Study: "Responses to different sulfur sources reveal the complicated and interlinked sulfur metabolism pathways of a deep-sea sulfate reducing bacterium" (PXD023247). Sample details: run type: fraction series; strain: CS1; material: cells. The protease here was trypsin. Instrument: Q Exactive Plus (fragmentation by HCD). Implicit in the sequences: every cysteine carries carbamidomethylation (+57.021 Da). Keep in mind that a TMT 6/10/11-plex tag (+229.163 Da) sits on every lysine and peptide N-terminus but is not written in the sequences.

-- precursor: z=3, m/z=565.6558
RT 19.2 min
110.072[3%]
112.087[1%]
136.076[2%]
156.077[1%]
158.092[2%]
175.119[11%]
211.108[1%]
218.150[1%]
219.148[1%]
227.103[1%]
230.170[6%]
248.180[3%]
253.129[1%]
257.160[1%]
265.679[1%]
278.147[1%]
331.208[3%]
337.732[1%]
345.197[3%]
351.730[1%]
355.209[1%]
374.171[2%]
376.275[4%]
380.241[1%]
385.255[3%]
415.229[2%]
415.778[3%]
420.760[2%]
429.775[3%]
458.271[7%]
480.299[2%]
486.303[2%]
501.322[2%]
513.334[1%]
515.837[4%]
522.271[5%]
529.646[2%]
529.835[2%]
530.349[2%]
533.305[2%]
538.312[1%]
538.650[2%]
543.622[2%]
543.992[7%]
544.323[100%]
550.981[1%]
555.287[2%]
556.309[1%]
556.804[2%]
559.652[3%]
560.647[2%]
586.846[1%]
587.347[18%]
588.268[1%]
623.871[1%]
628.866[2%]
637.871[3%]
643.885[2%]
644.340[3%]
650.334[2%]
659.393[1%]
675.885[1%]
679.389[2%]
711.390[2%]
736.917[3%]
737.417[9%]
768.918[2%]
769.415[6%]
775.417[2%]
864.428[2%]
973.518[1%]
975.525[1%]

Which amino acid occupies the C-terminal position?
That is arginine (R).

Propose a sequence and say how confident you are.
* DKGVTVDTM[Oxidation]VR - near certain, 99%

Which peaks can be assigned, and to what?
175.119: y1, 522.271: y4, 675.885: y10++, 345.197: b1, 351.730: b2++, 380.241: b3++, 429.775: b4++, 480.299: b5++, 529.835: b6++, 587.347: b7++, 637.871: b8++, 711.390: b9++, 158.092: y1-NH3, 257.160: y2-NH3, 458.271: y4-CH4SO, 643.885: y10-CH4SO++, 628.866: b8-H2O++, 544.323: precursor-CH4SO+++, 559.652: precursor-H2O+++, 112.087: R-NH3 immonium, 230.170: cleaved tag

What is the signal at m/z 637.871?
The ion observed at m/z 637.871 is b8++. It represents the first 8 residues (DKGVTVDT), charge 2+.